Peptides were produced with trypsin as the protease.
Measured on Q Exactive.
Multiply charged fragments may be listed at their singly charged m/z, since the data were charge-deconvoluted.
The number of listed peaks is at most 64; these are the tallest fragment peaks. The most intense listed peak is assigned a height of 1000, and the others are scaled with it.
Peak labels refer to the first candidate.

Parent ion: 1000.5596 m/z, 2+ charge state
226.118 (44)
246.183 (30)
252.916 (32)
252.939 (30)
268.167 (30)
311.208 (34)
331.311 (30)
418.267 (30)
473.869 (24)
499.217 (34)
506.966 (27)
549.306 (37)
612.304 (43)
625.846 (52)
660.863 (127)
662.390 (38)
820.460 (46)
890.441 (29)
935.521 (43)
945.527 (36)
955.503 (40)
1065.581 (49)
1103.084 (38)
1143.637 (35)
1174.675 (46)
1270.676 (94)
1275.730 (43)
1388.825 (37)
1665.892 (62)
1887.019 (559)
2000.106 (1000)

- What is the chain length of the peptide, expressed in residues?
  20 residues.

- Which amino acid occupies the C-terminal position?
  K = lysine.

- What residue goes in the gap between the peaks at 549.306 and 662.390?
  Gap 113.084: leucine or isoleucine (L/I), residue mass 113.084.

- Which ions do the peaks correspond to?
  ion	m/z
prec	2000.11
y_19	1887.02
b_17-18	1665.89
y_11	1174.68
y_8	820.46
int PGA	226.12
b_7	612.30
y_12	1275.73
y_19-17^2+	935.52
y_6	662.39
y_5	549.31
y_13	1388.83
int PGATGD	499.22
y_2	246.18
y_4	418.27
b_3	268.17

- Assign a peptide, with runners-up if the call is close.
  {"IPGATGDLTQLLSAIMTAVK": 0.99}

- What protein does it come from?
  Fructose-1,6-bisphosphatase isozyme 2 (NEMVEDRAFT_v1g172491, A7SNH7), residues 20 to 39.